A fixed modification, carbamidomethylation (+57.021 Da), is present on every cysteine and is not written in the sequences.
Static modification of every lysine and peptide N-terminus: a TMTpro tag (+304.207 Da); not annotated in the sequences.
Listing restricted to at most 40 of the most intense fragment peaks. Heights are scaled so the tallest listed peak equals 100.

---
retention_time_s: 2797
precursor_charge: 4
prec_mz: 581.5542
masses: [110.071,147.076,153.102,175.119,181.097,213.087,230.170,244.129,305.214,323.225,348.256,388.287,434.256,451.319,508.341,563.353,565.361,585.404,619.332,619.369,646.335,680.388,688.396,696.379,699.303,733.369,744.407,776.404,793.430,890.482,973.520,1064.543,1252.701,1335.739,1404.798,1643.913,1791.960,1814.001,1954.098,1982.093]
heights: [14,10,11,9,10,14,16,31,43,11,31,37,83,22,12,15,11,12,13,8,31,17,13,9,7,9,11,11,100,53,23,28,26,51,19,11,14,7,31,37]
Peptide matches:
1. EPDSSKT[Phospho]PPQRPAPQ [strong, 95%]
Elemental formula: C85[13C]14H162N23[15N]4O34P
Error: +0.5 ppm
Intensity explained: 60%
Backbone bonds with an ion: 9 of 14
Protein match: Synapsin-2 (Syn2, Q63537)
Organism: Rattus norvegicus
Measured neutral mass: 2322.188 Da
Peak annotations: y1 147.076 | int PD 213.087 | y2 244.129 | intact tag 305.214 | b1 434.256 | b3 646.335 | y6 696.379 | b4 733.369 | y7-NH3 776.404 | y7 793.430 | y8 890.482 | y9-H3PO4 973.520 | b6 1252.701 | b7-H3PO4 1335.739 | y14-H3PO4 1791.960 | b11-H3PO4 1814.001 | b13-H3PO4 1982.093

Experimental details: This sample is of Rattus norvegicus origin. Recorded for this sample: material: hippocampus; time: aged (70 weeks old at start); extract: phosphopeptide enrichment; tmt mix: ethanol gavage and water gavage rats; fraction: 5. Digestion: trypsin. Mass spectrometer used: Q Exactive HF.